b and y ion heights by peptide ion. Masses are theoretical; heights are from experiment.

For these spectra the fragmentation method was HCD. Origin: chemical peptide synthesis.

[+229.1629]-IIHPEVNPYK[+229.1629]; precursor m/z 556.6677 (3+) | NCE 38
297.202:35 = b3++;
318.700:23 = y3++;
343.254:38 = b1;
345.729:9 = b4++;
375.721:2 = y4++;
376.276:53 = y1;
410.250:100 = b5++;
456.338:81 = b2;
459.784:13 = b6++;
516.806:11 = b7++;
538.303:2 = y7++;
539.339:32 = y2;
593.397:98 = b3;
636.392:84 = y3;
750.435:22 = y4;
819.493:4 = b5;
849.503:9 = y5;
918.561:1 = b6;
978.546:2 = y6;
1032.604:2 = b7;
1075.599:1 = y7

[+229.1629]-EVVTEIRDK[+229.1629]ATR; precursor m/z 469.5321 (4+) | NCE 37
175.119:31 = y1;
276.167:3 = y2;
325.868:3 = y6+++;
347.204:3 = y3;
352.734:23 = y4++;
359.213:46 = b1;
363.563:100 = y7+++;
406.577:3 = y8+++;
410.248:27 = y5++;
440.260:2 = y9+++;
458.281:96 = b2;
473.282:5 = y10+++;
506.305:12 = y11+++;
528.816:3 = b7++;
544.841:7 = y7++;
557.350:45 = b3;
567.670:14 = b11+++;
586.330:8 = b8++;
609.362:3 = y8++;
658.397:22 = b4;
659.886:16 = y9++;
704.462:3 = y4;
709.420:18 = y10++;
758.954:22 = y11++;
787.440:44 = b5

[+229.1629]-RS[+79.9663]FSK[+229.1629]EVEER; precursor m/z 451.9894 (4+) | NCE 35
175.119:85 = y1;
193.639:46 = b1++;
277.138:45 = b2++;
304.162:100 = y2;
350.673:2 = b3++;
382.214:4 = b5+++;
386.271:7 = b1;
394.189:3 = b4++;
425.228:34 = b6+++;
433.204:32 = y3;
458.251:12 = b7+++;
501.265:28 = b8+++;
509.790:43 = y6++;
532.273:27 = y4;
553.306:50 = y7++;
626.840:60 = y8++

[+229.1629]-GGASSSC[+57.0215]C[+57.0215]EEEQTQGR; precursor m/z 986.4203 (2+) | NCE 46
175.119:74 = y1;
232.140:29 = y2;
287.192:50 = b1;
344.213:81 = b2;
360.199:42 = y3;
415.250:74 = b3;
461.247:21 = y4;
502.282:73 = b4;
589.305:100 = y5;
676.346:58 = b6;
718.348:28 = y6;
836.377:33 = b7;
847.390:29 = y7;
996.408:21 = b8;
1125.450:15 = b9;
1254.493:22 = b10